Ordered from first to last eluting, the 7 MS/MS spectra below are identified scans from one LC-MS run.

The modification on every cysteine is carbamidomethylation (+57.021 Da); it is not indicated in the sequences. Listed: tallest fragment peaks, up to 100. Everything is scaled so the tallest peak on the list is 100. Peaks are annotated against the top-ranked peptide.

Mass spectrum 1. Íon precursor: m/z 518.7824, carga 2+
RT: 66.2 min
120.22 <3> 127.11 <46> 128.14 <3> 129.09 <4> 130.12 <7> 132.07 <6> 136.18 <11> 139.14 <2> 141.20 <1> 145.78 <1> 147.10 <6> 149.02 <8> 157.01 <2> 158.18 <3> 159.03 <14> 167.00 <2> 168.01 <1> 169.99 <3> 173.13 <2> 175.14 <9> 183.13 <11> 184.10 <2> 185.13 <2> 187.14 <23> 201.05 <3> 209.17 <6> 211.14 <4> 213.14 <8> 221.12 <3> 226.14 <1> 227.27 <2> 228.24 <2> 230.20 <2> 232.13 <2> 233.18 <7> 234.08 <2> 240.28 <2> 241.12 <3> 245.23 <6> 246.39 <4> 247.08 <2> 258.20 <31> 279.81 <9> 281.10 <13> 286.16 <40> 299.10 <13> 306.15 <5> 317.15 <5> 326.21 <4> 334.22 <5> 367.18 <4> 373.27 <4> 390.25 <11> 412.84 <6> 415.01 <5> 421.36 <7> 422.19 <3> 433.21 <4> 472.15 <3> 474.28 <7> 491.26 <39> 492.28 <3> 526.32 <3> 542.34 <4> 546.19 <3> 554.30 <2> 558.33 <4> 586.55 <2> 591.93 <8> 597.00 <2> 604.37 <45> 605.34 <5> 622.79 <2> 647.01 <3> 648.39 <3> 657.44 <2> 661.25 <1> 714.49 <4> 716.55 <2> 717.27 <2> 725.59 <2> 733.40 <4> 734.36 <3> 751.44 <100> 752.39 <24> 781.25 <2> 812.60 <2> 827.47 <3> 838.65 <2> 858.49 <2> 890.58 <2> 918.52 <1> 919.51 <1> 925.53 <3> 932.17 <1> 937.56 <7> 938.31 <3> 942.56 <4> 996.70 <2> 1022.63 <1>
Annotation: {"y7": 751.44, "y6": 604.37, "b2": 286.16, "y5": 491.26, "a2": 258.20, "y7 iso1": 752.39, "immonium W": 159.03, "y4": 390.25, "y1": 175.14, "y8": 937.56, "y5-NH3": 474.28, "y2-NH3": 245.23, "y6 iso1": 605.34, "b3": 433.21, "y4-NH3": 373.27, "y7-H2O": 733.40, "immonium F": 120.22, "y5 iso1": 492.28, "y1-NH3": 158.18}
Matches:
- VWFITGASR: 99%
Chemical formula: C49H73N13O12
Intensity explained: 50%
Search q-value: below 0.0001
Order not fixed by the main ion series: G6-S8

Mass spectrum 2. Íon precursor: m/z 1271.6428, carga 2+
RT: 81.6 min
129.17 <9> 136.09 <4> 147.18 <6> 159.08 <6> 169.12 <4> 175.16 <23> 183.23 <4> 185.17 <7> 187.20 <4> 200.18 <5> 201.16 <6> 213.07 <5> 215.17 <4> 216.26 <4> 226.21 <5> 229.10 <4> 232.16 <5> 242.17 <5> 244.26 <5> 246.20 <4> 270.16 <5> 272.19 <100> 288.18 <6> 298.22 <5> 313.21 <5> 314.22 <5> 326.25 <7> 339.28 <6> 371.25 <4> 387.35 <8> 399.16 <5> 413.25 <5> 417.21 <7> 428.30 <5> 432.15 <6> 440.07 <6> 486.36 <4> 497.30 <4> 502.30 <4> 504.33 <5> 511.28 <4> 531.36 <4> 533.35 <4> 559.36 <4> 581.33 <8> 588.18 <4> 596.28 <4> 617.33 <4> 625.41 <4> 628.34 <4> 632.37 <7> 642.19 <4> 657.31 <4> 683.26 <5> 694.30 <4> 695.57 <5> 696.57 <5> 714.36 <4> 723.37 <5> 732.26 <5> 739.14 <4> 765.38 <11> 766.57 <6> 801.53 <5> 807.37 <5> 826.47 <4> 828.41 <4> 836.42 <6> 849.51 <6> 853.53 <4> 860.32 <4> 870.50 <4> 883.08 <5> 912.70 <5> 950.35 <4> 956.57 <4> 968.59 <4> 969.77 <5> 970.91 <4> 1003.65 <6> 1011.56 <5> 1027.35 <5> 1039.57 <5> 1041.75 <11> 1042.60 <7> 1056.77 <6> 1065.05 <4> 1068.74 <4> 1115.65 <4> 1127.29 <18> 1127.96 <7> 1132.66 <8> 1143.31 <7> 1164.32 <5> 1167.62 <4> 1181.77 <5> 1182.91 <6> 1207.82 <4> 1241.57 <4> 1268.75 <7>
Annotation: {"y2": 272.19, "y1": 175.16, "b22-H2O^2+": 1127.29, "y7": 765.38, "y5": 581.33, "y3": 387.35, "b4": 417.21, "y12": 1268.75, "y7 iso1": 766.57, "a3": 288.18, "b7": 732.26, "y9": 1011.56, "b4-H2O": 399.16, "b3-H2O": 298.22, "y11": 1167.62, "b7-H2O": 714.36, "y6": 694.30}
Matches:
- DTVTGEESKLDVTGVFVAIGHDPR: 99%
Chemical formula: C110H176N30O39
Intensity explained: 35%
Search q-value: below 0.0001
Protein: Thioredoxin reductase (trxB, I7FW12)
Order not fixed by the main ion series: D1-T4, G5-E7, S8-V12, G14-V15, F16-V17, G20-H21

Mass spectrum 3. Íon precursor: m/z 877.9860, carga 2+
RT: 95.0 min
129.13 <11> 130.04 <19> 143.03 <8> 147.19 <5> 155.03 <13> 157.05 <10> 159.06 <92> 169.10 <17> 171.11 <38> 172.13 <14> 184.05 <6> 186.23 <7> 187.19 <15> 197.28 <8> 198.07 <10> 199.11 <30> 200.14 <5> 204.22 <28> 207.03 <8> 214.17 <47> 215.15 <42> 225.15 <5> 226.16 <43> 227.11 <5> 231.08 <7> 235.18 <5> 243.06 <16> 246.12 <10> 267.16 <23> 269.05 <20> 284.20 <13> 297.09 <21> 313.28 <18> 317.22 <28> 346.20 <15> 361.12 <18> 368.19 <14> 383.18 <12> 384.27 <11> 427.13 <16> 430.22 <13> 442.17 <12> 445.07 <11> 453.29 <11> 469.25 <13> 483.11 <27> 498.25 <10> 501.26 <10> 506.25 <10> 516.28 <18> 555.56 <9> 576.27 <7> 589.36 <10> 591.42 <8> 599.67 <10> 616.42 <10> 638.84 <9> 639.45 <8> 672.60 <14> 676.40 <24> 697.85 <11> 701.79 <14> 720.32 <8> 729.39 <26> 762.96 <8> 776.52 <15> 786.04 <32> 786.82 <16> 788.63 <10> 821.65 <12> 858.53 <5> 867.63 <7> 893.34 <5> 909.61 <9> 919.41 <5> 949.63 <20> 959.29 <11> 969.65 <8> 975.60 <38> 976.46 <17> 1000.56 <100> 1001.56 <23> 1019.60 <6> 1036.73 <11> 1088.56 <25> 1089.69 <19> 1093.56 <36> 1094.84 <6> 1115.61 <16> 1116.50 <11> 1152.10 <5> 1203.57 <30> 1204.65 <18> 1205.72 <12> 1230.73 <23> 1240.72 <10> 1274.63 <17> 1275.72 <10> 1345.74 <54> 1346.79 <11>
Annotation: {"y13": 1345.74, "y9": 975.60, "y16^2+": 786.04, "y11": 1203.57, "y10": 1088.56, "y6": 676.40, "y10 iso1": 1089.69, "y3": 361.12, "y11 iso1": 1204.65, "y9 iso1": 976.46, "y12": 1274.63, "y17^2+": 821.65, "a6": 453.29, "y13 iso1": 1346.79, "a2 or y1-H2O": 157.05, "y5": 589.36, "y12 iso1": 1275.72, "a8": 639.45, "y8-H2O": 858.53}
Matches:
- IAPGAAADLVTVSLDSVR: 90%
Chemical formula: C76H131N21O26
Intensity explained: 22%
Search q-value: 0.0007
Protein: Formiminoglutamate deiminase (hutF, A0QRN5)
Order not fixed by the main ion series: P3-A5, V10-V12, L14-D15, S16-R18

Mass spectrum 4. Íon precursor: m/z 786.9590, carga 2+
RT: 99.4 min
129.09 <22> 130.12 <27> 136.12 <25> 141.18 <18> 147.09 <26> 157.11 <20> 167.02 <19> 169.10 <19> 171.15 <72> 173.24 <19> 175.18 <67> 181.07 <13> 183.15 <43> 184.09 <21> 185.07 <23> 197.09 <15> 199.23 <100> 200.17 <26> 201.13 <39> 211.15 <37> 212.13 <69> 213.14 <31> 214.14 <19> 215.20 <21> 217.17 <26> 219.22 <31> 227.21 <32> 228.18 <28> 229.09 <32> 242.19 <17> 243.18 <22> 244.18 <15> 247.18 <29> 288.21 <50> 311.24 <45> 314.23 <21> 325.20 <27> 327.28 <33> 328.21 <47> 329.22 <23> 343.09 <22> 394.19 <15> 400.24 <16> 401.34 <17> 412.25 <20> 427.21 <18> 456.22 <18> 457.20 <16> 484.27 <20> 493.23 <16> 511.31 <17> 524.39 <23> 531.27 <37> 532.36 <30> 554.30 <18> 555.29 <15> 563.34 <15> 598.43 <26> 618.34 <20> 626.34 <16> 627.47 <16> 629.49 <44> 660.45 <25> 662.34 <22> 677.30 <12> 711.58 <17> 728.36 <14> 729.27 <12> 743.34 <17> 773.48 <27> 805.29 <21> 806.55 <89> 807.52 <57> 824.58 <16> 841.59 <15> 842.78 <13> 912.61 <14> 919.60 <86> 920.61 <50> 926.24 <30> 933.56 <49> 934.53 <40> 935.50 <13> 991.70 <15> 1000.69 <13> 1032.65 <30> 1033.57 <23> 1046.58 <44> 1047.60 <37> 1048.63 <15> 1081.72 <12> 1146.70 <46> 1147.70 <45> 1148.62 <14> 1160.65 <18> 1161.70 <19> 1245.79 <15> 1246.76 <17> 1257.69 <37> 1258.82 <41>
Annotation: {"b2": 199.23, "y7": 806.55, "y8": 919.60, "a2": 171.15, "y1": 175.18, "y7 iso1": 807.52, "y8 iso1": 920.61, "y2": 288.21, "b3": 328.21, "y10": 1146.70, "y9": 1032.65, "b5-NH3": 524.39, "y9 iso1": 1033.57, "y1-H2O": 157.11, "b4": 427.21, "b8": 824.58, "y11": 1245.79}
Matches:
- VVEVNLIGTFNVIR: 99%
Chemical formula: C72H121N19O20
Intensity explained: 29%
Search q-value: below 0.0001
Protein: Short-chain dehydrogenase/reductase SDR (MSMEI_5049, I7FRR6)
Order not fixed by the main ion series: T9-V12

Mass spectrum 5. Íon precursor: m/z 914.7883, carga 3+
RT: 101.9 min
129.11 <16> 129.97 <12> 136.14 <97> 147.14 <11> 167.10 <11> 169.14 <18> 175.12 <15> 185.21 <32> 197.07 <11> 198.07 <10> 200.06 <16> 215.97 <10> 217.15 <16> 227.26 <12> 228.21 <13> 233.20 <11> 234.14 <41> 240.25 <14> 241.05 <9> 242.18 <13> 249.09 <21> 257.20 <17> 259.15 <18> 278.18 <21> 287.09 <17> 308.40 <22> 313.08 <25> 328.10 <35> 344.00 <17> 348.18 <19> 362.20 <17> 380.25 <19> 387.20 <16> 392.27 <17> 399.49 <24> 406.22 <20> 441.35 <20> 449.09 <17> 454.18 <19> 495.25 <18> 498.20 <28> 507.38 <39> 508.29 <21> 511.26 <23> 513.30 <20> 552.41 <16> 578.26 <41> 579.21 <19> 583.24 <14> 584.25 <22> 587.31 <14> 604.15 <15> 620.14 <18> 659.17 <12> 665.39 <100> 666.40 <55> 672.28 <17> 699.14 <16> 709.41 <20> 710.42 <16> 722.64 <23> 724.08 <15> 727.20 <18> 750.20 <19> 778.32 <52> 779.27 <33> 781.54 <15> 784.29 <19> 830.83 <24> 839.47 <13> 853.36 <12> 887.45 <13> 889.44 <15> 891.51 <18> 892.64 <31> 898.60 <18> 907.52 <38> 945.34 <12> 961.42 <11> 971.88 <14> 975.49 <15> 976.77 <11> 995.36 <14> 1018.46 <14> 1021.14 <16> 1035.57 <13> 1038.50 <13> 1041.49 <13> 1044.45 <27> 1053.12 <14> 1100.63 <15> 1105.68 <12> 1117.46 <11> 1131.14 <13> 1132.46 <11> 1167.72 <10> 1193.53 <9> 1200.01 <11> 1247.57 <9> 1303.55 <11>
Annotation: {"y7": 665.39, "immonium Y": 136.14, "y7 iso1": 666.40, "y8": 778.32, "y2": 234.14, "y6": 578.26, "y5": 507.38, "y8 iso1": 779.27, "b2": 185.21, "b3": 313.08, "y4": 406.22, "b4": 441.35, "b8-H2O": 709.41, "y6 iso1": 579.21, "b5-NH3": 495.25, "y9": 891.51, "y1-H2O": 129.11, "b6": 583.24, "y10": 1038.50, "b2-H2O": 167.10, "y1": 147.14}
Matches:
- LAQQAAGSAVAYLDDETM[Oxidation]LLSATTASK: 99%
Chemical formula: C116H192N30O44S
Intensity explained: 35%
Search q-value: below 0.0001
Protein: Polyribonucleotide nucleotidyltransferase (pnp, A0QVQ5)
Order not fixed by the main ion series: L1-A2, G7-T17, T24-A25

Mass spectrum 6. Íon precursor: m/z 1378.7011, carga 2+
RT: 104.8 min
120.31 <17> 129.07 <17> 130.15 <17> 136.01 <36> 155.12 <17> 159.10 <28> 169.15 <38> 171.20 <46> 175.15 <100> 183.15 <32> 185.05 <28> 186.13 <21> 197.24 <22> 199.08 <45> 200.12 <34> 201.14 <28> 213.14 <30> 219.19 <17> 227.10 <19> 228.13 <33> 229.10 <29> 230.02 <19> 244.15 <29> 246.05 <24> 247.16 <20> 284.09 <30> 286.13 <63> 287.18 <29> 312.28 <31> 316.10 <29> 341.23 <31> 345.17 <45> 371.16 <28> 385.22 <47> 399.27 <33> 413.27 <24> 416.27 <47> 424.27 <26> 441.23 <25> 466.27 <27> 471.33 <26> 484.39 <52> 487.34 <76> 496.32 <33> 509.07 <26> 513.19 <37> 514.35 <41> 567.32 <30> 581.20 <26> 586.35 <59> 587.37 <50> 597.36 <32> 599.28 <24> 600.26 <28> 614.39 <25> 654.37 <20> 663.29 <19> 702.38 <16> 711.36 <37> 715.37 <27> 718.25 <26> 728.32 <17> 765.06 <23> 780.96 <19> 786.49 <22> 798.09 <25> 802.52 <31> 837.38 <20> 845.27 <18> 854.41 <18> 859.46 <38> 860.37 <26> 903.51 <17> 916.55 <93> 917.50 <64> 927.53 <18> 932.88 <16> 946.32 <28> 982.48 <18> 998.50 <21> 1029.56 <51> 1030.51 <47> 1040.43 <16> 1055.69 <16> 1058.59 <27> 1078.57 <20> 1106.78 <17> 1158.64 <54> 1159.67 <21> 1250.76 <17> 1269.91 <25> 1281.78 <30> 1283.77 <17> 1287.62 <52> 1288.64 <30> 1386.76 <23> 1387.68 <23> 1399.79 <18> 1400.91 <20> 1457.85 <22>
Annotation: {"y1": 175.15, "y10": 916.55, "y5": 487.34, "y10 iso1": 917.50, "y6": 586.35, "y12": 1158.64, "b5": 484.39, "y13": 1287.62, "y11": 1029.56, "y4": 416.27, "a2": 171.20, "y3": 345.17, "b2": 199.08, "y9": 859.46, "b7": 711.36, "b6": 597.36, "a4": 341.23, "b3": 312.28, "y8": 802.52, "y13 iso1": 1288.64, "b5-H2O": 466.27, "y7": 715.37, "y9 iso1": 860.37, "y14": 1386.76, "y14 iso1": 1387.68, "y16^2+": 765.06, "y15": 1457.85, "y12 iso1": 1159.67, "b10": 998.50, "b9": 927.53}
Matches:
- VVLGDLNSEATEAAVEELGGSEVAAAVR: 99%
Chemical formula: C116H194N32O45
Intensity explained: 41%
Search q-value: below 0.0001
Order not fixed by the main ion series: G4-D5, S8-E9, T11-E12, A26-V27

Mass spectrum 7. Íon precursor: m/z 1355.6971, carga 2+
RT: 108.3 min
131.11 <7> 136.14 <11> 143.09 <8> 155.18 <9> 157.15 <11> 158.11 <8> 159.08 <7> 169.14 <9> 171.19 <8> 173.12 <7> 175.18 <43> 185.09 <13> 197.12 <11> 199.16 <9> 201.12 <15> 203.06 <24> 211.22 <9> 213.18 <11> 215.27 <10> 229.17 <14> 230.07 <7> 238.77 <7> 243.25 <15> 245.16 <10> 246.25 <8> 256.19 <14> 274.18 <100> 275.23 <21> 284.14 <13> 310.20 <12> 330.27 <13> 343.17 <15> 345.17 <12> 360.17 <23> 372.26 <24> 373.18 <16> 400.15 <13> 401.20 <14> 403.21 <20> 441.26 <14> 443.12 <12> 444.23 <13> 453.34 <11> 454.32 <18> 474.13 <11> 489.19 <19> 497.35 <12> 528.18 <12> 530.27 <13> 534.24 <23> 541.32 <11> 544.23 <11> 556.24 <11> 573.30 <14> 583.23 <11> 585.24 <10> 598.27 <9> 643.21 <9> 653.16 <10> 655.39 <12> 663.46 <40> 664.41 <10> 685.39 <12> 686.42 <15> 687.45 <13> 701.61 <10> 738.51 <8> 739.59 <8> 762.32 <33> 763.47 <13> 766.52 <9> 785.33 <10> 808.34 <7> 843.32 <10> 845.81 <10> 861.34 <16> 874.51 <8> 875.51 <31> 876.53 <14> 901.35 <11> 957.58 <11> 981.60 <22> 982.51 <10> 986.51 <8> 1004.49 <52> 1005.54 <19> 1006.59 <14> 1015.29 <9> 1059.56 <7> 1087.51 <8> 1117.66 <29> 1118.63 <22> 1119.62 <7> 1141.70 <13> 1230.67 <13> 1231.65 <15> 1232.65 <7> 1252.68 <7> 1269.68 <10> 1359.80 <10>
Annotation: {"y2": 274.18, "y1": 175.18, "b3": 372.26, "y9": 981.60, "y6": 686.42, "y5": 573.30, "y2-H2O": 256.19, "y10": 1141.70, "y1-H2O": 157.15, "b5": 544.23, "b8": 785.33, "y11": 1269.68, "y9 iso1": 982.51, "a10": 986.51, "y11-NH3": 1252.68}
Matches:
- EELTAAGLDNQIWQCPVVLLADVR: 90%
Chemical formula: C119H192N32O38S
Intensity explained: 22%
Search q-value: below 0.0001
Protein: GMP synthase [glutamine-hydrolyzing] (guaA, A0QSV0)
Order not fixed by the main ion series: E1-L3, T4-A5, A6-L8, D9-W13, P16-V18, L20-D22

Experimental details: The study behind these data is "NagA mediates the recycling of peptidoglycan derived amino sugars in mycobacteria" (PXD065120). Source species: Mycolicibacterium smegmatis. Conditions of this sample: material: whole cells; medium: Middlebrook 7H9; time: mid-exponential phase (OD600 0.8); genotype: wild type. Proteolytic enzyme: trypsin. Data were collected on Orbitrap Fusion. Fragment m/z values are accurate only to about 0.5.